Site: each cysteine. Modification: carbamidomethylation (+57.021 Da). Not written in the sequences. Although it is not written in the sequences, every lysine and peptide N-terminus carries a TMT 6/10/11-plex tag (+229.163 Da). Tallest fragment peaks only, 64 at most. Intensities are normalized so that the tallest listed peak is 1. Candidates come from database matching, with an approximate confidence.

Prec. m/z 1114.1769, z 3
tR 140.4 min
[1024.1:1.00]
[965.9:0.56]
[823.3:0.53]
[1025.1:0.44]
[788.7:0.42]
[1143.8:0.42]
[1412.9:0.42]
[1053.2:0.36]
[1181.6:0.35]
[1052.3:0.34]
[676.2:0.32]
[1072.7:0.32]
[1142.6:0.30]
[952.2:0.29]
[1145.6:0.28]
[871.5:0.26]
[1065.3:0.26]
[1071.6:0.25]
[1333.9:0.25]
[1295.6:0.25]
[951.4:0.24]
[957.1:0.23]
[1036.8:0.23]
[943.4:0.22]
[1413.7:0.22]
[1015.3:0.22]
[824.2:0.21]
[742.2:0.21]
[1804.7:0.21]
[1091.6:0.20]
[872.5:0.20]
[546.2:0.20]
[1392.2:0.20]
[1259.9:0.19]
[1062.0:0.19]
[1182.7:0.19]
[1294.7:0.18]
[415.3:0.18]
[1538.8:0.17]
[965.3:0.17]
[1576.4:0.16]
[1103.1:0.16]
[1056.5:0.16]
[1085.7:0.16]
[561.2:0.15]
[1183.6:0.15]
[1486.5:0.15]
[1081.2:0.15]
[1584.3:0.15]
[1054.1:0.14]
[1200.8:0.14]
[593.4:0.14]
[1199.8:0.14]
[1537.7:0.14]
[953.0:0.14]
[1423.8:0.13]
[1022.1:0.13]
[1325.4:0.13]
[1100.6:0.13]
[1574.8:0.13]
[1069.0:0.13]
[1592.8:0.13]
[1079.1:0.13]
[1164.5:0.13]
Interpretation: ANMPVQ[+0.9840]AEAGDNFDLNELETQFDEQER
Posterior probability: 90%
Modifications: deamidation on Q6 | Chemical formula: C138[13C]4H215N36[15N]O54S | Error: +1.4 ppm | Bond coverage: 16 of 26 | Protein: V-type proton ATPase subunit a (PAPYR_10425, A0ABQ8U8U1) | Position in protein: 83-109 | Protein's organism: Paratrimastix pyriformis | Measured neutral mass: 3339.509 Da | Residues the ladder does not order: A1-N2, P4-V5, A7-A9, G10-N12, D14-L15, E24-R27
Matched peaks: 415.3 is b2, 546.2 is b3, 561.2 is y4, 676.2 is y5, 742.2 is b5, 788.7 is b13^2, 823.3 is y6, 824.2 is y6 M+1, 871.5 is b6, 951.4 is y7, 957.1 is y15^2, 1024.1 is b17^2, 1052.3 is y8, 1142.6 is b9, 1164.5 is y9-NH3, 1181.6 is y9, 1182.7 is y9 M+1, 1199.8 is y20^2 or b10, 1259.9 is b21^2, 1294.7 is y10, 1423.8 is y11, 1537.7 is y12, 1574.8 is b26-H2O^2

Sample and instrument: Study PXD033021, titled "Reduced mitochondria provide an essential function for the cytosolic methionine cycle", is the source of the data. Derived from Paratrimastix pyriformis. The sample: material: cells; tmt channels: differential centrifugation subcellular fractions (LOPIT). Cleaved with trypsin. Note that the data were acquired on Orbitrap Fusion with CID fragmentation. Fragment masses are of low resolution, good to about 0.5 m/z.